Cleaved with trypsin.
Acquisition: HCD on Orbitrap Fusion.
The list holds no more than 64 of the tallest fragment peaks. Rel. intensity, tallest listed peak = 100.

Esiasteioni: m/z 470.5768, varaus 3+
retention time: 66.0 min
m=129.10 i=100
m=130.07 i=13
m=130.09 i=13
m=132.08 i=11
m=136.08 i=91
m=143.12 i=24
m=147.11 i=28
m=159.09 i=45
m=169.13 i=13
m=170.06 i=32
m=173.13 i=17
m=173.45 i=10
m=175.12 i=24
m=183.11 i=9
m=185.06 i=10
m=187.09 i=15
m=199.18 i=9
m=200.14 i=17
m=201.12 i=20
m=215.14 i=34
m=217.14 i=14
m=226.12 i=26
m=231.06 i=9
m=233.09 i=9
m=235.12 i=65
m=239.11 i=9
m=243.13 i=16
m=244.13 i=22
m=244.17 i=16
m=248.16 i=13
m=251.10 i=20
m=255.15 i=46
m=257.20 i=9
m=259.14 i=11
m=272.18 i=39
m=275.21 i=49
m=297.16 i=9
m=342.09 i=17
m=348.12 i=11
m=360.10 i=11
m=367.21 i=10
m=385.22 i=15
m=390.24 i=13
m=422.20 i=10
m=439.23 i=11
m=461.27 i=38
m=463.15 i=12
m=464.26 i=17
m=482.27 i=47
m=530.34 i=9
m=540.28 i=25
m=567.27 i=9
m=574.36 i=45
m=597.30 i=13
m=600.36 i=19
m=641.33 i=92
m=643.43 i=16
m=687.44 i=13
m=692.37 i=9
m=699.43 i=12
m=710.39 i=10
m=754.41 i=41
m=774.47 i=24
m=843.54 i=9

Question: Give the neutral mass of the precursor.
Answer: 1408.709 Da. Working: subtract the proton mass 1.00728 from the m/z, then multiply by 3.

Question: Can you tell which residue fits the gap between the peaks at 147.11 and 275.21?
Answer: The difference is 128.10, which corresponds to lysine (K), residue mass 128.09.

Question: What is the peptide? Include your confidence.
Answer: {"LEDDYSILADKK": "firm"}

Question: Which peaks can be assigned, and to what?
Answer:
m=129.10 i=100 [y1-18]
m=130.07 i=13 [n/a]
m=130.09 i=13 [y1-17]
m=132.08 i=11 [n/a]
m=136.08 i=91 [imm(Y)]
m=143.12 i=24 [n/a]
m=147.11 i=28 [y1]
m=159.09 i=45 [n/a]
m=169.13 i=13 [n/a]
m=170.06 i=32 [n/a]
m=173.13 i=17 [n/a]
m=173.45 i=10 [n/a]
m=175.12 i=24 [n/a]
m=183.11 i=9 [n/a]
m=185.06 i=10 [n/a]
m=187.09 i=15 [n/a]
m=199.18 i=9 [n/a]
m=200.14 i=17 [n/a]
m=201.12 i=20 [n/a]
m=215.14 i=34 [a2]
m=217.14 i=14 [n/a]
m=226.12 i=26 [n/a]
m=231.06 i=9 [n/a]
m=233.09 i=9 [n/a]
m=235.12 i=65 [n/a]
m=239.11 i=9 [n/a]
m=243.13 i=16 [b2]
m=244.13 i=22 [n/a]
m=244.17 i=16 [n/a]
m=248.16 i=13 [n/a]
m=251.10 i=20 [n/a]
m=255.15 i=46 [n/a]
m=257.20 i=9 [y2-18]
m=259.14 i=11 [n/a]
m=272.18 i=39 [n/a]
m=275.21 i=49 [y2]
m=297.16 i=9 [n/a]
m=342.09 i=17 [int EDD-18]
m=348.12 i=11 [n/a]
m=360.10 i=11 [int EDD]
m=367.21 i=10 [n/a]
m=385.22 i=15 [n/a]
m=390.24 i=13 [y3]
m=422.20 i=10 [n/a]
m=439.23 i=11 [n/a]
m=461.27 i=38 [y4]
m=463.15 i=12 [n/a]
m=464.26 i=17 [n/a]
m=482.27 i=47 [n/a]
m=530.34 i=9 [n/a]
m=540.28 i=25 [n/a]
m=567.27 i=9 [n/a]
m=574.36 i=45 [y5]
m=597.30 i=13 [n/a]
m=600.36 i=19 [n/a]
m=641.33 i=92 [n/a]
m=643.43 i=16 [n/a]
m=687.44 i=13 [y6]
m=692.37 i=9 [n/a]
m=699.43 i=12 [n/a]
m=710.39 i=10 [n/a]
m=754.41 i=41 [n/a]
m=774.47 i=24 [y7]
m=843.54 i=9 [n/a]